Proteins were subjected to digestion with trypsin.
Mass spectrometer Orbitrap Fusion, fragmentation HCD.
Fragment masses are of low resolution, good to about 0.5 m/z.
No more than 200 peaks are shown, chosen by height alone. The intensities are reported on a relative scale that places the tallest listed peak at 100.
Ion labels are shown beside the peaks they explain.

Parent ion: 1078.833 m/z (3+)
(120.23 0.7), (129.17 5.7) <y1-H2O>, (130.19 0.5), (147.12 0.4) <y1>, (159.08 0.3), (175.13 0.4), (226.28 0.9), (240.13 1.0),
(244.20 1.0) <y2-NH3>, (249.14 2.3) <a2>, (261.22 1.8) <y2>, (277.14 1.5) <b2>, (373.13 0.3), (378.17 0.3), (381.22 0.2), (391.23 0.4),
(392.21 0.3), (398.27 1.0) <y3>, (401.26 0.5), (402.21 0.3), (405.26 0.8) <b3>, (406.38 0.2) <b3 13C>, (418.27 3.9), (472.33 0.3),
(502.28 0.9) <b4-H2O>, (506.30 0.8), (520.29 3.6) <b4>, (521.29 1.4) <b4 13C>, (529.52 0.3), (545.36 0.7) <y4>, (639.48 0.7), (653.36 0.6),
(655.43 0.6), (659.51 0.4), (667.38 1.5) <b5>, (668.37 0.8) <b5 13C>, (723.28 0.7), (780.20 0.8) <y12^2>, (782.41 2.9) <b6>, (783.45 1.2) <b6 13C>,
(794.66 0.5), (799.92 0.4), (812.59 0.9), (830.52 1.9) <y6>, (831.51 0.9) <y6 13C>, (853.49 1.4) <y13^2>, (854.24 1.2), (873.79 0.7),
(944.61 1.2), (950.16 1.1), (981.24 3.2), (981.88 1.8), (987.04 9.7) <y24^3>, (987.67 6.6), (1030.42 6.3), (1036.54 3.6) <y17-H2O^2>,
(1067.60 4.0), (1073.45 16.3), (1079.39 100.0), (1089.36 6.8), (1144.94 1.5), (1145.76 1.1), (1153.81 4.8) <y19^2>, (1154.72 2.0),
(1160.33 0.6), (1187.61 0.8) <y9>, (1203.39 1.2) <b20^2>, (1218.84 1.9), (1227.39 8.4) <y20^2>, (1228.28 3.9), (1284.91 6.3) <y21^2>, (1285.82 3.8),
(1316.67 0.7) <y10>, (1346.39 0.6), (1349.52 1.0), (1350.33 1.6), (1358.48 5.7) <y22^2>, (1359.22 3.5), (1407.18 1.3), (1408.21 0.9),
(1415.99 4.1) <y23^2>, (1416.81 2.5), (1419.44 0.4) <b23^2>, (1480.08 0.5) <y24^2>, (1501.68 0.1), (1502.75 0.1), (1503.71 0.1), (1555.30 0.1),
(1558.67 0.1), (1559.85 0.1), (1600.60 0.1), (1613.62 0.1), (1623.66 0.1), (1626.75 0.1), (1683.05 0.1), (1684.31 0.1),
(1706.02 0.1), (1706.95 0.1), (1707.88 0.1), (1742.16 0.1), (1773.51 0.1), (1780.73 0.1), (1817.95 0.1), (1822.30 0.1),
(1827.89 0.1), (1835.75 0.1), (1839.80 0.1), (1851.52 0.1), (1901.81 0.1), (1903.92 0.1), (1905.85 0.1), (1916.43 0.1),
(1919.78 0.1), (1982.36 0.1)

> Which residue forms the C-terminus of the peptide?
Residue: lysine (K).

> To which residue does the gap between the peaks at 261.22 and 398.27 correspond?
A gap of 137.05 fits histidine (H), residue mass 137.06.

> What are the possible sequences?
FEKDFDFESANAQFNKEEIDREFHNK
Reliability: 0.99

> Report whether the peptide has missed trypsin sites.
Missed cleavage count: 3; located after K3, K16 and R21.

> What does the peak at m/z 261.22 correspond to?
At m/z 261.22: y2, corresponding to the last 2 residues (NK), charge 1+.